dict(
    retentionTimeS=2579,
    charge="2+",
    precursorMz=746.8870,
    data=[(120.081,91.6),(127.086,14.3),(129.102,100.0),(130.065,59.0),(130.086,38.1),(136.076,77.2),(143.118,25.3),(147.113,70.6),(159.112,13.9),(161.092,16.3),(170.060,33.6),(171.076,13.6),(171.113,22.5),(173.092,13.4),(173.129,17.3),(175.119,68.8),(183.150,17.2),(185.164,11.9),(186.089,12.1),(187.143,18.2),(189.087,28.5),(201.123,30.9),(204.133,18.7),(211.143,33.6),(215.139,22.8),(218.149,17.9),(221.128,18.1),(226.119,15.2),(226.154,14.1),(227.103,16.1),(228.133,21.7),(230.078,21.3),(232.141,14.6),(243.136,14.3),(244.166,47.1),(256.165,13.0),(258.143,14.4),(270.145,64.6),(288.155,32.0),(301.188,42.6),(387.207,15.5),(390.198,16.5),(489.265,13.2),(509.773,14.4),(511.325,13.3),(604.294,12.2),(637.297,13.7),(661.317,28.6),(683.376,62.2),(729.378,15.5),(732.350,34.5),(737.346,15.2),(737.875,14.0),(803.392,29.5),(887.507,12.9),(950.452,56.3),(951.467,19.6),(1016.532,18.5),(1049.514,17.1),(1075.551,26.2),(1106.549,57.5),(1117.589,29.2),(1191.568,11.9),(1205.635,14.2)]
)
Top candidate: TSVVGVFAAGDVQDK (confidence 99%)
PTMs: none; Chemical formula: C65H105N17O23; Theoretical neutral mass: 1491.7569 Da; Intensity explained: 42%; Backbone bonds with an ion: 12 of 14; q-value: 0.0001; Observed mass: 1491.759 Da; Order not fixed by the main ion series: T1-S2, Q13-D14
Peak assignments:
120.081,immonium F
129.102,y1-H2O
130.086,y1-NH3
147.113,y1
161.092,a2
171.076,b2-H2O
189.087,b2
256.165,VVG internal
270.145,b3-H2O
288.155,b3
390.198,y3
489.265,y4
604.294,y5
661.317,y6
732.350,y7
737.875,precursor-H2O++
803.392,y8
950.452,y9
1049.514,y10
1106.549,y11
1205.635,y12

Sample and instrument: Material from Arabidopsis thaliana was analysed. The study examines how Rubisco large subunit (RbcL) in Arabidopsis is processed at its N-terminus by chloroplast aminopeptidases (MetAP1C, AMPP2) and the acetyltransferase GNAT7. It asks how disrupting this pathway affects Rubisco assembly, stimulation and stability. This dataset is a quantitative proteome analysis related to AMPP2. Digest: trypsin. Fragmentation was carried out by HCD, with Orbitrap Exploris 480 as the instrument.